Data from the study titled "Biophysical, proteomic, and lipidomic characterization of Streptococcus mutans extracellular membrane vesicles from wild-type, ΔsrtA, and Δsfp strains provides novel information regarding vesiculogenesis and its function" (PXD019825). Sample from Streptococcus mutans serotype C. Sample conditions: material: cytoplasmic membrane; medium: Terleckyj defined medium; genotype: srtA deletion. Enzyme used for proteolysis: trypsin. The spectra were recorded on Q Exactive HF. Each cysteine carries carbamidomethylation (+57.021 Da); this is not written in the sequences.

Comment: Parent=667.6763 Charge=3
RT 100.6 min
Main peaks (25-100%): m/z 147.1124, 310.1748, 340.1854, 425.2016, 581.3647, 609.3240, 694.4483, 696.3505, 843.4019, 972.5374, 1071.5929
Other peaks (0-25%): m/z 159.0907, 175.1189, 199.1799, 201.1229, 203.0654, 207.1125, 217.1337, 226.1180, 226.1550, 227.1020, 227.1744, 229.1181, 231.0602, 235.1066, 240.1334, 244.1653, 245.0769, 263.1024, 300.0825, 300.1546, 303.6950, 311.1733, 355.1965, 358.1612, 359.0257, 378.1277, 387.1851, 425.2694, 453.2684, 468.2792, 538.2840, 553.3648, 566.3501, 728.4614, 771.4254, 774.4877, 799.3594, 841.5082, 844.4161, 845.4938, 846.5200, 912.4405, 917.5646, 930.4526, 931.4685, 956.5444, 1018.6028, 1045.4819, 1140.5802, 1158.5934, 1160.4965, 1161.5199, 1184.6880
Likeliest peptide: KPEILIFDDSFSALDYK (99%)
PTMs: none | Molecular formula: C94H141N19O29 | Theoretical neutral mass: 2000.0143 Da | Precursor error: -3.6 ppm | From protein: ABC transporter ATP-binding protein (IGS65_003585, A0AAX1K4C0) | Organism: Streptococcus mutans | Measured neutral mass: 2000.007 Da | Stretches of unproven order: K1-P2
Assigned peaks: [(694.4483, "b6+"), (696.3505, "y6+"), (310.1748, "y2+"), (581.3647, "b5+"), (340.1854, "internal PEI"), (147.1124, "y1+"), (425.2016, "y3+"), (609.3240, "y5+"), (263.1024, "internal FD"), (538.2840, "y4+"), (468.2792, "b4+"), (453.2684, "internal PEIL"), (1158.5934, "b10+"), (930.4526, "y8+"), (841.5082, "b7+"), (199.1799, "internal IL-CO"), (1140.5802, "b10-H2O+"), (207.1125, "internal SF-CO"), (227.1020, "internal PE"), (229.1181, "internal LD"), (227.1744, "internal IL"), (226.1550, "b2+"), (1045.4819, "y9+"), (355.1965, "b3+"), (235.1066, "internal SF"), (378.1277, "internal FDD"), (912.4405, "y8-H2O+"), (1160.4965, "y10+"), (231.0602, "internal DD"), (553.3648, "a5+"), (387.1851, "internal SALD"), (956.5444, "b8+"), (201.1229, "internal LD-CO"), (203.0654, "internal DS"), (566.3501, "internal PEILI"), (300.1546, "internal ALD")]